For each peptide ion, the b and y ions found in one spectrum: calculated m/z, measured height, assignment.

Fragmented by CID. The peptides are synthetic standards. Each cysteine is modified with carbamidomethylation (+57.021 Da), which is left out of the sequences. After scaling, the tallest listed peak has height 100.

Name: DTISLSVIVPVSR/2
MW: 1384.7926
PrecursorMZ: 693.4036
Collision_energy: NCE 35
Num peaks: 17
262.151 1 y2+
417.198 5 b4+
458.272 88 y4+
530.282 14 b5+
557.341 57 y5+
585.366 13 y11++
617.314 9 b6+
635.890 17 y12++
670.425 100 y6+
716.383 18 b7+
769.493 15 y7+
829.467 29 b8+
856.525 32 y8+
928.535 42 b9+
969.609 13 y9+
1124.656 3 b11+
1211.688 2 b12+

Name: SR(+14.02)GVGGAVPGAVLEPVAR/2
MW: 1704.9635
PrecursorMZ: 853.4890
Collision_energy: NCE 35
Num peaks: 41
258.156 1 b2+
315.178 1 b3+
414.246 2 b4+
426.738 2 b10++
442.277 72 y4+
456.269 2 y9++
462.257 4 b11++
471.267 2 b5+
511.791 4 b12++
528.289 2 b6+
554.330 4 y11++
568.333 6 b13++
571.320 7 y5+
599.326 4 b7+
618.359 3 y13++
632.854 4 b14++
646.870 3 y14++
681.380 9 b15++
684.404 6 y6+
696.404 2 y15++
698.394 23 b8+
724.915 4 y16++
730.915 3 b16++
766.433 3 b17++
783.472 8 y7+
795.447 4 b9+
809.973 9 y17++
911.531 5 y9+
923.506 5 b11+
1008.584 100 y10+
1022.574 9 b12+
1107.652 13 y11+
1135.658 9 b13+
1178.689 5 y12+
1235.711 7 y13+
1264.701 92 b14+
1292.732 15 y14+
1391.801 3 y15+
1448.822 22 y16+
1460.822 2 b16+
1531.859 15 b17+

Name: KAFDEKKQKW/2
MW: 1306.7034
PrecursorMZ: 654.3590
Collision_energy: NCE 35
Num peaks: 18
333.192 5 y2+
424.237 9 b7++
461.251 6 y3+
462.235 25 b4+
488.267 15 b8++
552.314 100 b9++
554.793 18 y8++
589.346 11 y4+
590.311 19 y9++
591.277 15 b5+
717.441 9 y5+
719.372 17 b6+
846.483 17 y6+
847.467 19 b7+
961.510 7 y7+
975.526 12 b8+
1108.579 7 y8+
1179.616 5 y9+

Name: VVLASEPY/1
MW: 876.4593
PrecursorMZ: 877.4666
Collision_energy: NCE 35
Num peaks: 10
279.134 3 y2+
312.228 2 b3+
383.265 4 b4+
408.177 1 y3+
470.297 1 b5+
495.209 1 y4+
566.246 3 y5+
599.340 100 b6+
679.330 11 y6+
696.393 5 b7+

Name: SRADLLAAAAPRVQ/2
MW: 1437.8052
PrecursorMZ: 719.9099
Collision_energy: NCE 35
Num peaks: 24
244.140 6 b2+
246.145 2 y2+
315.178 3 b3+
399.727 2 b8++
430.204 71 b4+
499.299 17 y4+
543.289 8 b5+
570.336 15 y5+
597.341 79 b12++
641.373 18 y6+
646.875 25 b13++
656.373 42 b6+
676.394 3 y13++
712.410 21 y7+
727.410 7 b7+
783.447 37 y8+
798.447 11 b8+
869.484 20 b9+
896.531 27 y9+
940.521 46 b10+
1009.615 100 y10+
1124.642 7 y11+
1195.679 19 y12+
1292.743 1 b13+

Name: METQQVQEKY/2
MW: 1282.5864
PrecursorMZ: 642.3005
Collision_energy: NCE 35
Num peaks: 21
182.081 2 y1+
261.090 46 b2+
310.176 45 y2+
362.138 18 b3+
439.219 43 y3+
461.735 2 y7++
490.197 16 b4+
512.259 45 y8++
551.763 22 b9++
567.277 91 y4+
576.780 7 y9++
618.255 40 b5+
666.346 47 y5+
717.324 90 b6+
794.404 48 y6+
845.382 45 b7+
922.463 22 y7+
974.425 73 b8+
1023.511 100 y8+
1102.520 11 b9+
1152.553 7 y9+

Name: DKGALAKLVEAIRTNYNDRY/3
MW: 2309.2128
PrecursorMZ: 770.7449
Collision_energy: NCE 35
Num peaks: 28
338.182 10 y2+
372.188 2 b4+
485.272 3 b5+
551.257 2 y8++
556.309 6 b6+
567.252 1 y4+
607.799 1 y9++
643.318 14 y10++
683.414 2 b13++
684.404 6 b7+
707.839 9 y11++
730.315 2 y5+
733.938 3 b14++
757.373 7 y12++
797.488 2 b8+
813.915 41 y13++
844.358 1 y6+
877.963 29 y14++
896.556 2 b9+
913.481 77 y15++
929.513 6 b17++
945.406 5 y7+
970.023 55 y16++
987.026 21 b18++
1005.542 20 y17++
1025.599 13 b10+
1034.053 100 y18++
1065.077 3 b19++

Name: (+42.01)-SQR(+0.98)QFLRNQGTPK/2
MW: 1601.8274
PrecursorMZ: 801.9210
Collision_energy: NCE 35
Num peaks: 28
244.166 16 y2+
345.213 5 y3+
400.722 2 y7++
402.235 3 y4+
415.194 1 b3+
480.257 1 b7++
530.293 4 y5+
530.799 3 y9++
537.278 1 b8++
543.252 4 b4+
594.828 11 y10++
601.307 7 b9++
629.818 5 b10++
644.336 8 y6+
673.370 16 y11++
680.342 2 b11++
690.321 11 b5+
728.868 8 b12++
737.400 6 y12++
913.521 9 y8+
959.506 15 b7+
1060.590 14 y9+
1073.549 12 b8+
1188.648 14 y10+
1201.607 22 b9+
1258.629 11 b10+
1359.676 100 b11+
1456.729 2 b12+

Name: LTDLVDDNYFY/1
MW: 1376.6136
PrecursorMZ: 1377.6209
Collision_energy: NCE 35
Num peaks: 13
443.250 4 b4+
542.318 11 b5+
606.256 4 y4+
657.345 10 b6+
721.283 3 y5+
772.372 10 b7+
836.310 7 y6+
886.415 15 b8+
935.378 12 y7+
1048.462 13 y8+
1049.479 91 b9+
1163.489 3 y9+
1196.547 100 b10+

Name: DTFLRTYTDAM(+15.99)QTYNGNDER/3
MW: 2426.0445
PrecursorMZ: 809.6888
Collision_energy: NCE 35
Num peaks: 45
304.162 5 y2+
352.652 2 y6++
367.695 2 b6++
419.188 3 y3+
434.183 3 y7++
449.227 5 b7++
477.234 5 b4+
484.707 1 y8++
499.751 3 b8++
533.231 6 y4+
548.736 4 y9++
557.264 2 b9++
590.253 19 y5+
592.783 6 b10++
622.254 11 y10++
633.336 5 b5+
657.773 10 y11++
666.300 7 b11++
704.296 31 y6+
715.286 5 y12++
730.330 17 b12++
734.383 100 b6+
765.810 75 y13++
780.854 32 b13++
847.342 4 y14++
862.385 14 b14++
867.359 31 y7+
897.446 14 b7+
919.407 13 b15++
947.917 8 b16++
968.407 13 y8+
975.916 5 y16++
998.494 8 b8+
1004.939 3 b17++
1032.458 2 y17++
1062.452 14 b18++
1096.465 10 y9+
1105.992 2 y18++
1113.521 13 b9+
1126.974 6 b19++
1156.516 2 y19++
1184.558 14 b10+
1243.501 3 y10+
1331.594 7 b11+
1560.700 1 b13+

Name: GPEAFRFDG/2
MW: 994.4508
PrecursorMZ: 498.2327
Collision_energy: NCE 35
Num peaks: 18
155.081 11 b2+
191.066 6 y2+
284.124 25 b3+
321.156 2 y5++
329.669 3 b6++
338.135 12 y3+
355.161 21 b4+
356.674 6 y6++
403.203 6 b7++
421.196 5 y7++
460.717 88 b8++
469.722 26 y8++
494.236 1 y4+
641.304 100 y5+
658.331 23 b6+
712.341 79 y6+
805.399 12 b7+
841.384 31 y7+

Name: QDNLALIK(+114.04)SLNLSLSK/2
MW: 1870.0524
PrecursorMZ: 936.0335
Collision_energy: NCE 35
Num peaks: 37
347.229 6 y3+
358.136 5 b3+
431.256 1 y8++
434.261 23 y4+
471.220 6 b4+
505.785 1 b8++
542.257 6 b5+
547.345 14 y5+
549.301 1 b9++
608.867 5 y10++
655.341 8 b6+
661.388 33 y6+
662.865 3 b11++
665.409 5 y11++
700.927 8 y12++
719.407 1 b12++
757.469 8 y13++
762.923 2 b13++
768.425 13 b7+
774.472 23 y7+
814.491 22 y14++
819.465 3 b14++
861.504 84 y8+
862.981 37 b15++
872.004 10 y15++
1010.563 16 b8+
1097.595 4 b9+
1103.642 100 y9+
1210.679 6 b10+
1216.726 57 y10+
1324.722 3 b11+
1329.810 34 y11+
1400.847 16 y12+
1437.806 7 b12+
1513.931 2 y13+
1524.838 3 b13+
1637.922 5 b14+